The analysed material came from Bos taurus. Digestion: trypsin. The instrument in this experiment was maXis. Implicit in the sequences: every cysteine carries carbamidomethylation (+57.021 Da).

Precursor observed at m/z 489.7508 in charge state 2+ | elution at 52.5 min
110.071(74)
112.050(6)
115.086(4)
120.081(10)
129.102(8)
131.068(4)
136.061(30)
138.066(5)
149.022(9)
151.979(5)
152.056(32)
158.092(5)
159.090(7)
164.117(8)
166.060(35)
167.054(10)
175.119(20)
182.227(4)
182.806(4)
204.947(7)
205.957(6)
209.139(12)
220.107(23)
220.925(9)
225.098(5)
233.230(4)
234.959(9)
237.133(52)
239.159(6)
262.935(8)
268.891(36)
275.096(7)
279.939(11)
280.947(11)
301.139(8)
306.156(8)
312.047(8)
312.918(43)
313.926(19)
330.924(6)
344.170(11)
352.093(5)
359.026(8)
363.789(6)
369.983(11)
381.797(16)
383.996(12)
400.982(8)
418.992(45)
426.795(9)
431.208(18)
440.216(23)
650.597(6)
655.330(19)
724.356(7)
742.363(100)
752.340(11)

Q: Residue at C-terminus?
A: Arginine (R).

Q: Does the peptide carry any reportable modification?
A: No, there is none to report.

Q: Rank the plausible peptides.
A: VHSFFWR
Assignment confidence: good

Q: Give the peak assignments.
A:
  110.071 H immonium
  120.081 F immonium
  158.092 y1-17
  159.090 W immonium
  175.119 y1
  209.139 a2
  225.098 int HS
  237.133 b2
  306.156 b3-18
  344.170 y2-17
  431.208 y6-18^2
  440.216 y6^2
  655.330 y4
  724.356 y5-18
  742.363 y5